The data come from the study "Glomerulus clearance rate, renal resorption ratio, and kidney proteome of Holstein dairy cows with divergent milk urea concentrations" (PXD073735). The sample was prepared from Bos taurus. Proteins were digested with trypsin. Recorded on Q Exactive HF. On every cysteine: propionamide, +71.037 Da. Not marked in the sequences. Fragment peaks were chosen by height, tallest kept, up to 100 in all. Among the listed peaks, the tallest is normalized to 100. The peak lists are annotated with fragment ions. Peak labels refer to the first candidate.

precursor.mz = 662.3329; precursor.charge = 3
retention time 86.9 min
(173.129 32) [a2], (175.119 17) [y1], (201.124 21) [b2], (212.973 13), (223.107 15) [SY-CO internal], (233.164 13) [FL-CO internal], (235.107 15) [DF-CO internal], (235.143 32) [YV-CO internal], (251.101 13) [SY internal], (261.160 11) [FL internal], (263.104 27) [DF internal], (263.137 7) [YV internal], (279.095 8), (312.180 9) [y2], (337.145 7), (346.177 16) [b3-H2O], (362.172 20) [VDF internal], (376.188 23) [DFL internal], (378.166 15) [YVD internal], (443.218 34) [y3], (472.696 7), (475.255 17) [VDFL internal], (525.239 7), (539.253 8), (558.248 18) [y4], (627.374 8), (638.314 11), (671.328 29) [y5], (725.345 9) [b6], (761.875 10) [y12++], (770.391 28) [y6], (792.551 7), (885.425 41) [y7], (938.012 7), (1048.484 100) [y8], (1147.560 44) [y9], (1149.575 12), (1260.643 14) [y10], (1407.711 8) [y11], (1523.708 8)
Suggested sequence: LSYVDFLVYDVLDMHR
Confidence: high, 99%
Alternative assignments: none close
PTMs: none; Calculated monoisotopic mass: 1983.9764 Da; Backbone bonds with an ion: 13 of 15; Observed mass: 1983.977 Da; Residues whose order the peaks leave open: L1-S2, Y3-V4